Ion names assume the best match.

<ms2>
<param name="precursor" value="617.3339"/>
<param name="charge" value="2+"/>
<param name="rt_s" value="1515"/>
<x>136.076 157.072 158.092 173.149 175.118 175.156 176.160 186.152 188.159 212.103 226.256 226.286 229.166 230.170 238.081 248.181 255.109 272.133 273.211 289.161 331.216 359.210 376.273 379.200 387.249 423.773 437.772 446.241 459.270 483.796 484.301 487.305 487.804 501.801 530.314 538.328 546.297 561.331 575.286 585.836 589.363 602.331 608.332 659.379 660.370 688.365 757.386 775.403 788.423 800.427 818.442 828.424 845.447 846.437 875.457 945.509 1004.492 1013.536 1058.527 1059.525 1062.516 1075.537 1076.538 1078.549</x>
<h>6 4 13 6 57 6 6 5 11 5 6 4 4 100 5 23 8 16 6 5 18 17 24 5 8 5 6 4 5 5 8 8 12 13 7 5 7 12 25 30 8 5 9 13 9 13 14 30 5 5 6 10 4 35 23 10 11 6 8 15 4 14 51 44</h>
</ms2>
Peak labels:
175.118: y1 +R
289.161: y2 +N
459.270: y4 +AV
546.297: y5 +S
659.379: y6 +L
788.423: y7 +E
875.457: y8 +S
359.210: b1 +[TMT6plex]-E
446.241: b2 +S
575.286: b3 +E
688.365: b4 +L
775.403: b5 +S
846.437: b6 +A
945.509: b7 +V
158.092: y1-NH3
272.133: y2-NH3
757.386: b5-H2O
828.424: b6-H2O
331.216: a1
660.370: a4
818.442: a6
608.332: p-H2O++
230.170: intact tag
Best hit: [TMT6plex]-ESELSAVNR [0.99]
Modified residues: a TMT 6/10/11-plex tag on the N-terminus
Chemical formula: C48[13C]4H89N14[15N]O19
Theoretical neutral mass: 1232.6564 Da
Error: -2.5 ppm
Intensity explained: 51%
Source protein: Rho GTPase-activating protein 21 (ARHGAP21, Q5T5U3)
Residues: 1829-1837
Neutral mass: 1232.653 Da
Order taken from the database: none

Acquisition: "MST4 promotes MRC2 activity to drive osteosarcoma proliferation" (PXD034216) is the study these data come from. Origin (species): Homo sapiens. The sample: strain: SaOS-2; material: osteosarcoma cells; tmt mix: MST4 overexpression and empty vector control, three replicates each. Protein cleavage by trypsin. The fragmentation method was HCD, and the measurements were made on Orbitrap Fusion.